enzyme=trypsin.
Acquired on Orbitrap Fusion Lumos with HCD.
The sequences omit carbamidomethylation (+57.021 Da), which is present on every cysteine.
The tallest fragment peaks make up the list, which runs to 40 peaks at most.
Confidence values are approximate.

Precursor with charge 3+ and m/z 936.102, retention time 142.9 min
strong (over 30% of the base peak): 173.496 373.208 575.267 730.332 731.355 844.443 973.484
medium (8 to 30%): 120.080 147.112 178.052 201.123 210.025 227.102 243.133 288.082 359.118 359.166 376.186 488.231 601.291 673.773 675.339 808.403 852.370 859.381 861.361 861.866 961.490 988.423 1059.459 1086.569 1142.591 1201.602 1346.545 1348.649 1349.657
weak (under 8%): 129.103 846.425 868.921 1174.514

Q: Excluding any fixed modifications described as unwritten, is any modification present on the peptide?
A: None.

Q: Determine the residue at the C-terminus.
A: Lysine (K).

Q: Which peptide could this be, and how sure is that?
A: SRDEIEEEANGDIFDIEIGVSDPEK (prob. 99%)

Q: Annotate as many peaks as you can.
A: y7 = 731.355, y3 = 373.208, y8 = 844.443, y9 = 973.484, y5 = 575.267, b6 = 730.332, b8 = 988.423, b9 = 1059.459, b7 = 859.381, b5 = 601.291, y12 M+1 = 1349.657, y12 = 1348.649, y11 = 1201.602, y4 = 488.231, y10 = 1086.569, F immonium = 120.080, int PE = 227.102, int EI = 243.133, y15-H2O(2+) = 808.403, y1 = 147.112, b3 = 359.166, int DIF = 376.186, y1-H2O = 129.103